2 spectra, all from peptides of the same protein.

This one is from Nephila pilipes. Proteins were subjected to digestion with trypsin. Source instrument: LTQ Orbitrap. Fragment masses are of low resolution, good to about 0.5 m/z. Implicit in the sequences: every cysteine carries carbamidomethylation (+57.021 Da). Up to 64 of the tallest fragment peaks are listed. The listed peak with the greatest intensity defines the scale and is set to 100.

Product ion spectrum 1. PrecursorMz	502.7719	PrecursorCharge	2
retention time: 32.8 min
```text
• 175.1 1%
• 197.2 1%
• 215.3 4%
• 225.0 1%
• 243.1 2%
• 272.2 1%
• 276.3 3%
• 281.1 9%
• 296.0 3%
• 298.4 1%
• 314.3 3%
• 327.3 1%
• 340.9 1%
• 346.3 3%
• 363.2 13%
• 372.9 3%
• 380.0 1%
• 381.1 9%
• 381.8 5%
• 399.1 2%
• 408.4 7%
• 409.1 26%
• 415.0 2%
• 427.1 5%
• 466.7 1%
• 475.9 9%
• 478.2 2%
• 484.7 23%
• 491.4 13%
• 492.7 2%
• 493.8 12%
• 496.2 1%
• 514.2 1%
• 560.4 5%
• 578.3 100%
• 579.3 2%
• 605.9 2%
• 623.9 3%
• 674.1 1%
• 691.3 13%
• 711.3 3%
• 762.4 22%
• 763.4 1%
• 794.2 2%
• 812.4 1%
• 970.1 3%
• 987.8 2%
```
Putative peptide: EIALSQSTR
Estimated confidence: confident, 99%
Could also be: nothing close
Fragment annotation:
215.3	a2
243.1	b2
276.3	y2
314.3	b3
363.2	y3
372.9	y7-H2O++
381.8	y7++
427.1	b4
491.4	y4
493.8	parent-H2O++
560.4	y5-H2O
578.3	y5
579.3	y5 iso1
691.3	y6
711.3	b7-H2O
762.4	y7
763.4	y7 iso1

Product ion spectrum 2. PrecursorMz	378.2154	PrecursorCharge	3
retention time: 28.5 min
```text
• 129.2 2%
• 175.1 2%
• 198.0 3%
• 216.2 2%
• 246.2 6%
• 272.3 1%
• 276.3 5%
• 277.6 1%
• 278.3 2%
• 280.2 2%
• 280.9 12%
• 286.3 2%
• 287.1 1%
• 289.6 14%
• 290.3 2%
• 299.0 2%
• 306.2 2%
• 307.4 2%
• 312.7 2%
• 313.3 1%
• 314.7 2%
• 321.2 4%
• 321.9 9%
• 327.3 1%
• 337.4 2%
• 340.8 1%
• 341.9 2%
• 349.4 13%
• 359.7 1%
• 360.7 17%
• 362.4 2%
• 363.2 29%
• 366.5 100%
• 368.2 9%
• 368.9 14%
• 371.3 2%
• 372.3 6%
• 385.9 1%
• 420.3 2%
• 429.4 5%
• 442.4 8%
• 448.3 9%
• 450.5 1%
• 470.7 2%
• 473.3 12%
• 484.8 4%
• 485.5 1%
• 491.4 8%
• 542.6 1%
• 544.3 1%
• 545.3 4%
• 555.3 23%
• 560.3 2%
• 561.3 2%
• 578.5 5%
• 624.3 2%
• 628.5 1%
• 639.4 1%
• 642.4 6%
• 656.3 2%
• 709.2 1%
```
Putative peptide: KEIALSQSTR
Estimated confidence: confident, 99%
Could also be: nothing close
Fragment annotation:
276.3	y2
280.9	y5-H2O++
289.6	y5++
321.9	b6++
363.2	y3
371.3	b3
442.4	b4
473.3	y4-H2O
491.4	y4
555.3	b5
578.5	y5
642.4	b6

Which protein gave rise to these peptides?
Spider venom protein (NPIL_275751, A0A8X6U5C5).

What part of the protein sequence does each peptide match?
KEIALSQSTR (630-639), EIALSQSTR (631-639).

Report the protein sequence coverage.
The peptides include 10 of the 696 residues of the protein (1%).